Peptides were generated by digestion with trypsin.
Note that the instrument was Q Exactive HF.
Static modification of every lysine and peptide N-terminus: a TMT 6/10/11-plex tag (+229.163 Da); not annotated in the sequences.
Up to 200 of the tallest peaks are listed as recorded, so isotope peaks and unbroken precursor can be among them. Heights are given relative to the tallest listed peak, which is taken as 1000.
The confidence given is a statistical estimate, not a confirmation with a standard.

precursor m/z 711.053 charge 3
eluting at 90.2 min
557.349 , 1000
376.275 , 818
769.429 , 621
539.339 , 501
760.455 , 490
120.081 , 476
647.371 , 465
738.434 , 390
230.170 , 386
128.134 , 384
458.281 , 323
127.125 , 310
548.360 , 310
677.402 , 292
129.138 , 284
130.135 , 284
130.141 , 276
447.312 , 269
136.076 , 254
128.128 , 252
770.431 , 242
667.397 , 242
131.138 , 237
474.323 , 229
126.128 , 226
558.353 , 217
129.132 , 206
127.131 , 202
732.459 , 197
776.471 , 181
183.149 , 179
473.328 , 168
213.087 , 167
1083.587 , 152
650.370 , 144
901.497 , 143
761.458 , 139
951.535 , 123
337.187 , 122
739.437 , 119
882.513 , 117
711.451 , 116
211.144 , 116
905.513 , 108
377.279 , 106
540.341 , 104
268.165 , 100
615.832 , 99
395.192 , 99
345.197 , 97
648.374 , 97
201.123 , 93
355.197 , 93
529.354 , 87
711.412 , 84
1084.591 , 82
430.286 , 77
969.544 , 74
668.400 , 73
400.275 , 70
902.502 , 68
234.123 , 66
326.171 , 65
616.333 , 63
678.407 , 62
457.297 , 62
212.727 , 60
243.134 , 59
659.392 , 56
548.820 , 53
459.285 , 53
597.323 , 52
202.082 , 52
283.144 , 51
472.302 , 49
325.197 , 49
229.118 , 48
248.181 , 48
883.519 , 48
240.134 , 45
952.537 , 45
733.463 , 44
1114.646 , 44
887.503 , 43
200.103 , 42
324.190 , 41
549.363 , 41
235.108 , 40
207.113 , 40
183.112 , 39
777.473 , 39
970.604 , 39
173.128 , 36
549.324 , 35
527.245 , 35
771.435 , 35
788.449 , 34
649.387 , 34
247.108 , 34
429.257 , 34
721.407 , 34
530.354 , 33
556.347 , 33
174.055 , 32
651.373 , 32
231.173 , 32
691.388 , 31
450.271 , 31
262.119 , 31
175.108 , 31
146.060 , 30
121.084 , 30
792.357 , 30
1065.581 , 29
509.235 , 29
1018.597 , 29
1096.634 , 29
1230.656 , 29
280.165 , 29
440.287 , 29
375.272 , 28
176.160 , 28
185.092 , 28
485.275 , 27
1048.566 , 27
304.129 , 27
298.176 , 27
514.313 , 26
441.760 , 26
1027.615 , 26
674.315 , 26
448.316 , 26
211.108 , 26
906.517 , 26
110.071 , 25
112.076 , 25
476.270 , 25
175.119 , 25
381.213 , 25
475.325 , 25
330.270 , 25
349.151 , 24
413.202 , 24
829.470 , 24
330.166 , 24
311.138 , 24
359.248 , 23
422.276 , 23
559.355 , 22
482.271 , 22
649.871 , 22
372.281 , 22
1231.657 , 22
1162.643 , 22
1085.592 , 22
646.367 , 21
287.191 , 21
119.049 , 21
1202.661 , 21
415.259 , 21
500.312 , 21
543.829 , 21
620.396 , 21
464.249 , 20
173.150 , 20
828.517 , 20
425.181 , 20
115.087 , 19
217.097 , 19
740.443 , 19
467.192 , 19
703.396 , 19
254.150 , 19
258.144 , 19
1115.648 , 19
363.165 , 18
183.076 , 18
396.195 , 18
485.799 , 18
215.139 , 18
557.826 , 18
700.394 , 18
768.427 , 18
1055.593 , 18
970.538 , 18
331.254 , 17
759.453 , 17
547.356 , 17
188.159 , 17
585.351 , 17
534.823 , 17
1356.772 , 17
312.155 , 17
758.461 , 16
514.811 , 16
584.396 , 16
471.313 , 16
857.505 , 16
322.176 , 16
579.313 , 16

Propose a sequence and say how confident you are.
DLVPDLSNFYAQYK (firm, 99%)

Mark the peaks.
  557.349 b3
  376.275 y1
  769.429 b5
  539.339 y2
  120.081 immonium F
  738.434 y4
  230.170 intact tag
  128.134 reporter
  458.281 b2
  127.125 reporter
  129.138 reporter
  130.135 reporter
  130.141 reporter
  136.076 immonium Y
  128.128 reporter
  770.431 b5 13C
  667.397 y3
  131.138 reporter
  126.128 reporter
  558.353 b3 13C
  129.132 reporter
  127.131 reporter
  213.087 internal PD
  1083.587 b8
  650.370 y3-17
  901.497 y5
  951.535 b7-18
  739.437 y4 13C
  882.513 b6
  377.279 y1 13C
  540.341 y2 13C
  345.197 b1
  201.123 internal LS
  529.354 a3
  1084.591 b8 13C
  430.286 a2
  969.544 b7
  668.400 y3 13C
  902.502 y5 13C
  234.123 internal NF-28
  326.171 internal PDL
  459.285 b2 13C
  202.082 internal SN
  283.144 internal FY-28
  229.118 internal DL
  883.519 b6 13C
  952.537 b7-18 13C
  200.103 internal AQ
  235.108 internal YA
  207.113 internal YA-28
  183.112 internal LS-18
  173.128 internal LS-28
  527.245 internal PDLSN
  771.435 b5 13C2
  649.387 y3-18
  721.407 y4-17
  530.354 a3 13C
  651.373 y3-17 13C
  231.173 intact tag 13C
  262.119 internal NF
  121.084 immonium F 13C
  1065.581 b8-18
  1230.656 b9
  185.092 internal PD-28
  1048.566 y6
  674.315 internal PDLSNF
  349.151 internal SNF
  413.202 internal PDLS
  311.138 internal FY
  359.248 y1-17
  559.355 b3 13C2
  1231.657 b9 13C
  1085.592 b8 13C2
  1202.661 a9
  425.181 internal NFY
  740.443 y4 13C2
  363.165 internal YAQ
  1055.593 a8
  312.155 internal VPD